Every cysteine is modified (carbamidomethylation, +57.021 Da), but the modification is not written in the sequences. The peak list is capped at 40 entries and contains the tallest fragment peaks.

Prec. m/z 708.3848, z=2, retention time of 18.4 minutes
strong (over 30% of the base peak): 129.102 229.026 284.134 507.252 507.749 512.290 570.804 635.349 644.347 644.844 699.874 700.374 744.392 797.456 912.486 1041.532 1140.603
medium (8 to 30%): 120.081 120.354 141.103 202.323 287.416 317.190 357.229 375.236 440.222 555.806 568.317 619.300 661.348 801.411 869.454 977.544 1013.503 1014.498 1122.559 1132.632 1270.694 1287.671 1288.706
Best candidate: KFVEDTKKGVHQ
Confidence in the match: confident
PTMs: none
Elemental formula: C63H102N18O19
Calculated monoisotopic mass: 1414.7569 Da
Mass error: -1.3 ppm
Matched intensity: 53%
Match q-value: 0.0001
From protein: Carbonyl reductase [NADPH] 1 (CBR1, P16152)
Location: 174-185
Protein's organism: Homo sapiens
Neutral mass: 1414.755 Da
Fragment ions: 284.134 -> y2 | 440.222 -> y4 | 568.317 -> y5 | 797.456 -> y7 | 912.486 -> y8 | 1041.532 -> y9 | 1140.603 -> y10 | 570.804 -> y10++ | 1287.671 -> y11 | 644.347 -> y11++ | 375.236 -> b3 | 619.300 -> b5 | 1132.632 -> b10 | 635.349 -> b11++ | 357.229 -> b3-H2O | 699.874 -> precursor-NH3++ | 120.081 -> imm(F) | 644.844 -> y11++ isotope | 700.374 -> precursor-NH3++ isotope

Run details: Origin (species): Homo sapiens. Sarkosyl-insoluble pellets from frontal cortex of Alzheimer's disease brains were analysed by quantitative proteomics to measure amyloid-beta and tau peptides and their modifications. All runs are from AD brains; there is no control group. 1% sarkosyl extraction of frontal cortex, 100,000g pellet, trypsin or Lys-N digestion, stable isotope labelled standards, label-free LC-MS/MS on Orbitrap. Sample details: material: frontal cortex; clinical group: Alzheimer's disease. The proteins underwent Lys-N digestion. Fragmentation by HCD; spectra measured on Orbitrap Eclipse.